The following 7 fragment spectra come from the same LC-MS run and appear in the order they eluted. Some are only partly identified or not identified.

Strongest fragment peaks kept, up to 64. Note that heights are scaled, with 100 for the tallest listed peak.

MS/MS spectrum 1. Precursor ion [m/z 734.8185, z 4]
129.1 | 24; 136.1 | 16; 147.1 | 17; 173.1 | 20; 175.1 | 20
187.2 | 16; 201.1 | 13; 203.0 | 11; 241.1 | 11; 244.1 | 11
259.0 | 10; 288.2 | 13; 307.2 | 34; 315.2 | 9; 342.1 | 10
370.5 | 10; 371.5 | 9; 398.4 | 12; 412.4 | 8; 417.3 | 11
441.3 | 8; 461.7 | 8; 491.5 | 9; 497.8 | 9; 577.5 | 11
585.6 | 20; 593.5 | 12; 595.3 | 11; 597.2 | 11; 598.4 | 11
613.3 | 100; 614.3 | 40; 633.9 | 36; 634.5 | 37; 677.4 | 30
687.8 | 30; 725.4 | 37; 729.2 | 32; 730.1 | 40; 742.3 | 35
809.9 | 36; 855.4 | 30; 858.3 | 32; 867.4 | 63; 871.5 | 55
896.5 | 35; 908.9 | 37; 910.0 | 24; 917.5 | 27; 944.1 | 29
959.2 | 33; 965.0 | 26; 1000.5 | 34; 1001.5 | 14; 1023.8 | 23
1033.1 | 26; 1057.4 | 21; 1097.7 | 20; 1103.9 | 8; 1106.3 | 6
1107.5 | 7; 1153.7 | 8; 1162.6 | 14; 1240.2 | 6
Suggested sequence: SDRYHHVNSYDEDDTTEEEPVEIR with an M+1 precursor, 0.80
Peak labels:
y1	175.1
y2	288.2
y3	417.3
y5	613.3
y5^2	307.2
y6	742.3
y7	871.5
y8	1000.5
b2	203.0
b11^2	687.8
b13^2	809.9
b14^2	867.4
b17^2	1033.1
b18^2	1097.7
y5-H2O	595.3
b3-NH3	342.1
b14-H2O^2	858.3
b15-H2O^2	908.9
parent-H2O^4	730.1
imm Y	136.1
y5 iso1	614.3
y8 iso1	1001.5

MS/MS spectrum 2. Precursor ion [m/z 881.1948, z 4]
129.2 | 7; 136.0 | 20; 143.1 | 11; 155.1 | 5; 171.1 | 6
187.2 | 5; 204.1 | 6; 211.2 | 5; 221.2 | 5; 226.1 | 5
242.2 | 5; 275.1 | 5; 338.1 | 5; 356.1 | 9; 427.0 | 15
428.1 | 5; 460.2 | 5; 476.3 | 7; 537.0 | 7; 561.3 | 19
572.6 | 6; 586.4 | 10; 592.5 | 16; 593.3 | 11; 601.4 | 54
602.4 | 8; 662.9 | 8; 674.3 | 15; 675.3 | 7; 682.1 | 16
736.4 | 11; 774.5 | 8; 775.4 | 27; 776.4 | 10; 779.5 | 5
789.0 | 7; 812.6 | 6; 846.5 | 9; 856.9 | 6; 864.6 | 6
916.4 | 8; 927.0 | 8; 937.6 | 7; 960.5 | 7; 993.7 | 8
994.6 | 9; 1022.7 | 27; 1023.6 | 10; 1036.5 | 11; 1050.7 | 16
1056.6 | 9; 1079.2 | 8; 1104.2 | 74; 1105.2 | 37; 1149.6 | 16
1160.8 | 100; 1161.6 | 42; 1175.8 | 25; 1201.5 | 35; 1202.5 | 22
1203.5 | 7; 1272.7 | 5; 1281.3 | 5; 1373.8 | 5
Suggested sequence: YGPQFTLQHVPDYRQNVYIPGSNATLTNAAGK with an M+1 precursor, 0.75
Peak labels:
y2	204.1
y3	275.1
y5	460.2
y6	561.3
y7	674.3
y8	775.4
y9	846.5
y10	960.5
y13	1201.5
y13^2	601.4
y16^2	789.0
y22^2	1175.8
b2	221.2
b10^2	586.4
b17^2	1022.7
b17^3	682.1
b18^2	1104.2
b18^3	736.4
b19^2	1160.8
b22^2	1281.3
b24^2	1373.8
imm Y	136.0
y7 iso1	675.3
y8 iso1	776.4
y13 iso1	1202.5

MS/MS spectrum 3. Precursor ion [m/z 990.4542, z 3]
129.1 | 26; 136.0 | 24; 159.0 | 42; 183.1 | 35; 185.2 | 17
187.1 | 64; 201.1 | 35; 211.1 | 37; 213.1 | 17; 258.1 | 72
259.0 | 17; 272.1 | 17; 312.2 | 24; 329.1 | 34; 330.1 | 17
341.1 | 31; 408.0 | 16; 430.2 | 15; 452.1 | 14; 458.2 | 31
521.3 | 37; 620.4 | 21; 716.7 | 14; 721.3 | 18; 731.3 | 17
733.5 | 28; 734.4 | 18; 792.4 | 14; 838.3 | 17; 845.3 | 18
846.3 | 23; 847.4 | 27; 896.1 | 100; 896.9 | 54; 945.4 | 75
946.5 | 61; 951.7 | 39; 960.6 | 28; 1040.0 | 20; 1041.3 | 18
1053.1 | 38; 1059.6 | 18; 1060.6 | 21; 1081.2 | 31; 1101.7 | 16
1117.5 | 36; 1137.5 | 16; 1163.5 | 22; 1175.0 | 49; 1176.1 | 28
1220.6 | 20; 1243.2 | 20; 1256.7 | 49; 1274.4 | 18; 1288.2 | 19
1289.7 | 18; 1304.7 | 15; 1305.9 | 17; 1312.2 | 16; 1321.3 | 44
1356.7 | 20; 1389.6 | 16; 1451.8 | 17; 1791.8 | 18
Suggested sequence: DAAAEYDELAEPQDFQ[Deamidated]DDPDIVAFRK, 0.80
Peak labels:
y4	521.3
y5	620.4
y6	733.5
y8	945.4
y9	1060.6
y11	1304.7
y12	1451.8
y15	1791.8
y18^2	1053.1
y19^2	1117.5
y20^2	1175.0
y21^2	1256.7
y21^3	838.3
y22^2	1321.3
y23^2	1356.7
b2	187.1
b3	258.1
b4	329.1
b5	458.2
y1-H2O	129.1
y22-H2O^2	1312.2
a2	159.0
imm Y	136.0

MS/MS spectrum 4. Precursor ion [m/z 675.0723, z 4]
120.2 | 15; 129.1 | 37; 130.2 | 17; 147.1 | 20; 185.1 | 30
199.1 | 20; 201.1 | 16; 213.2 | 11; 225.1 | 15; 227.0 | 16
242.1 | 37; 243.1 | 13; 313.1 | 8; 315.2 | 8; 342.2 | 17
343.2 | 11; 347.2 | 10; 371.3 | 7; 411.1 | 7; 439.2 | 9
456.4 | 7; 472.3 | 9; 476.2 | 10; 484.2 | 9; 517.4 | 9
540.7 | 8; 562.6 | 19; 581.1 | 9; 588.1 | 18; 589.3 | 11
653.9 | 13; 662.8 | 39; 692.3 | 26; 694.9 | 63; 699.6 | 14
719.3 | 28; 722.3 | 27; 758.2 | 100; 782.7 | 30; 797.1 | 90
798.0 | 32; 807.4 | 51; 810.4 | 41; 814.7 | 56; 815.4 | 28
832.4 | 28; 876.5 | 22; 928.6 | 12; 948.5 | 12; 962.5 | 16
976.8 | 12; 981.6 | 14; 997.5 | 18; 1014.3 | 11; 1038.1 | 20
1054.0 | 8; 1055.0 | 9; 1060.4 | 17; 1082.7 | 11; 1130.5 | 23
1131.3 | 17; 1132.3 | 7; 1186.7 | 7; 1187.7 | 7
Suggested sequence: KEKDFEETMDALQADIDQLEAEK with an M+1 precursor, 0.99
Elemental formula: C114H182N28O45S | Explained intensity: 22% | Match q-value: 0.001 | Protein: Dynactin subunit 1 (Dctn1, O08788)
Peak labels:
y1	147.1
y3	347.2
y4	476.2
y7	832.4
y9	1060.4
y13^2	722.3
b11^2	662.8
b12^2	719.3
b15^2	876.5
b18^2	1055.0
y1-H2O	129.1
b4-NH3	484.2
b11-H2O^2	653.9
b17-H2O^2	981.6
imm F	120.2

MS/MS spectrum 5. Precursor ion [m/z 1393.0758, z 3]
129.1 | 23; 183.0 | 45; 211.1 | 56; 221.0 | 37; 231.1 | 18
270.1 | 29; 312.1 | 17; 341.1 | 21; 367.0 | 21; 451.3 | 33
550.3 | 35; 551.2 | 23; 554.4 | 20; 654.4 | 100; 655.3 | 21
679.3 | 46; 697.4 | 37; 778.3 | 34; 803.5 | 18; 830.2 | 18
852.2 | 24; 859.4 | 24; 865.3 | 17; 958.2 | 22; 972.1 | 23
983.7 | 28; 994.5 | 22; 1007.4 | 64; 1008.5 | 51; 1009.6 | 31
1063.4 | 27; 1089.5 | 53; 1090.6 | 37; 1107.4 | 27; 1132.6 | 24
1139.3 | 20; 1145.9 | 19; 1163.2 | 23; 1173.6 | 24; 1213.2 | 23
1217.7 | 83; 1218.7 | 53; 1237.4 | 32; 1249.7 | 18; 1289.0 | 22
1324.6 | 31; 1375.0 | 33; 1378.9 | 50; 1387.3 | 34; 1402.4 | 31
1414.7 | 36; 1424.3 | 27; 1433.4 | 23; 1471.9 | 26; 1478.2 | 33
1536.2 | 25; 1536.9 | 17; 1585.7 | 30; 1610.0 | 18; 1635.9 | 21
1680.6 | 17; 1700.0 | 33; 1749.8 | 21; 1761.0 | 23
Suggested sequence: NAQHVEVESIPLPDMPHAPSNILIQ[Deamidated]DIPLPGAQPPSILK, 0.35; alternatively NAQHVEVESIPLPDMPHAPSNILIQDIPLPGAQ[Deamidated]PPSILK, 0.20; alternatively NAQHVEVESIPLPDMPHAPSN[Deamidated]ILIQDIPLPGAQPPSILK, 0.20
Too few site-determining ions to place the modification firmly.
Peak labels under the best match:
y4^2	231.1
y6	654.4
y10	1007.4
y12	1217.7
y25^2	1324.6
y29^2	1536.2
y31^2	1635.9
y33^2	1749.8
y36^3	1289.0
b4	451.3
b5	550.3
b6	679.3
b7	778.3
b9	994.5
b10	1107.4
b10^2	554.4
b13	1414.7
b18^2	983.7
b26^2	1424.3
b29^2	1585.7
y1-H2O	129.1
b10-H2O	1089.5
b27-H2O^2	1471.9
b21^2 or b32^3	1132.6
parent-H2O^3	1387.3
y6 iso1	655.3
y10 iso1	1008.5
b10-H2O iso1	1090.6
y12 iso1	1218.7

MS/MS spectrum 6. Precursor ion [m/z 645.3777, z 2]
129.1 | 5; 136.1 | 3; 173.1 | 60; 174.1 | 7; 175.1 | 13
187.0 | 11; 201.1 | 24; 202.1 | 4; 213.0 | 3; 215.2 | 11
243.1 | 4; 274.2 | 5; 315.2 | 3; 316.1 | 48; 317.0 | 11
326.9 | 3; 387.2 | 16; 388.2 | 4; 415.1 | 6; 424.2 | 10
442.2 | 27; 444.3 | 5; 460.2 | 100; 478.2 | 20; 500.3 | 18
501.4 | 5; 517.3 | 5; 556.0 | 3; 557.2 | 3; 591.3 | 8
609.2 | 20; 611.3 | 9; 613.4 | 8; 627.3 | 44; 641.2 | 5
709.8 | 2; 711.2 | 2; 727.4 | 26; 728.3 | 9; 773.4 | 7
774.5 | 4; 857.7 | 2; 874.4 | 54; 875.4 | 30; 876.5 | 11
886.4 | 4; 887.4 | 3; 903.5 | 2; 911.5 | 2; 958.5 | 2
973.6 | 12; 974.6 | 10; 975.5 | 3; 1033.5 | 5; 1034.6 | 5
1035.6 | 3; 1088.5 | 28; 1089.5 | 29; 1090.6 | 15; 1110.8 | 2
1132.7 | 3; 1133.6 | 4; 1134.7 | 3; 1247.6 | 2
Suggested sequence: SLDVFN[Deamidated]IILVR, 0.90
Elemental formula: C60H100N14O17 | Explained intensity: 40% | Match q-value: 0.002 | Protein: Intermembrane lipid transfer protein VPS13C (Vps13c, Q8BX70)
Peak labels:
y1	175.1
y2	274.2
y3	387.2
y4	500.3
y5	613.4
y7	875.4
y8	974.6
y9	1089.5
b2	201.1
b3	316.1
b4	415.1
b8	903.5
b7-NH3	773.4
b8-NH3	886.4
a2	173.1
y3 iso1	388.2
y4 iso1	501.4
b7-NH3 iso1	774.5
y7 iso1	876.5
b8-NH3 iso1	887.4
y8 iso1	975.5
y9 iso1	1090.6

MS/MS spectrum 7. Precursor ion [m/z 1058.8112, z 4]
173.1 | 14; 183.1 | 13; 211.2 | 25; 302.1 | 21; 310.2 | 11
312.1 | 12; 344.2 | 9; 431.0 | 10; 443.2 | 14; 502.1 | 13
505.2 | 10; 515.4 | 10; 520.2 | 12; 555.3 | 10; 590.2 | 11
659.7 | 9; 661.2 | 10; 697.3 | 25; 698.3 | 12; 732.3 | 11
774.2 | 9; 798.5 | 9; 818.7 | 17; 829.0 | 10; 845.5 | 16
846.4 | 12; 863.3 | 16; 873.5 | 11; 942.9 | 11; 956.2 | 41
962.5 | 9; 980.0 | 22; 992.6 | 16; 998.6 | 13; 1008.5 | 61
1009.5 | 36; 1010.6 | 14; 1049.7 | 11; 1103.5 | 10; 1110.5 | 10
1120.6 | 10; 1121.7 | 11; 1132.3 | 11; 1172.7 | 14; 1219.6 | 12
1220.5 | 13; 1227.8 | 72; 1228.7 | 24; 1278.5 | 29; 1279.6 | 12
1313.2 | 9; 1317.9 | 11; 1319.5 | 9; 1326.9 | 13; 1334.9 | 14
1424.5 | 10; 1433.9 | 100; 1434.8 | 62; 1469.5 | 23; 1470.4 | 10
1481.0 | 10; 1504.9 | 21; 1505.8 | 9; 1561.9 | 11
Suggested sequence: TAEFAPFVVFIAAPTITPGLNEDESLQRLQKESDVLQR with an M+2 precursor, 0.90
Elemental formula: C190H301N49O60 | Explained intensity: 38% | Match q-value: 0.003 | Protein: Peripheral plasma membrane protein CASK (Cask, O70589)
Peak labels:
y4	515.4
y21^2	1227.8
y22^2	1278.5
y23^2	1334.9
y25^2	1433.9
y25^3	956.2
y26^2	1469.5
y26^3	980.0
y27^2	1504.9
b2	173.1
b3	302.1
b5	520.2
b8	863.3
b9	962.5
b5-H2O	502.1
b8-H2O	845.5

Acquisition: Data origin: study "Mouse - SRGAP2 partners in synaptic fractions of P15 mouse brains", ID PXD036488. Biological source: Mus musculus. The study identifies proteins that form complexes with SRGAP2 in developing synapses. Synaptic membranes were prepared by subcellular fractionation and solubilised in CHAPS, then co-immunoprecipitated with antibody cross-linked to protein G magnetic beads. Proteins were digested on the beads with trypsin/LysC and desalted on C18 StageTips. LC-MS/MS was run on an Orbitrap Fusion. Cleaved with trypsin. The mass spectrometer used was Orbitrap Fusion, with HCD as the fragmentation method. Fragment m/z values are accurate only to about 0.5.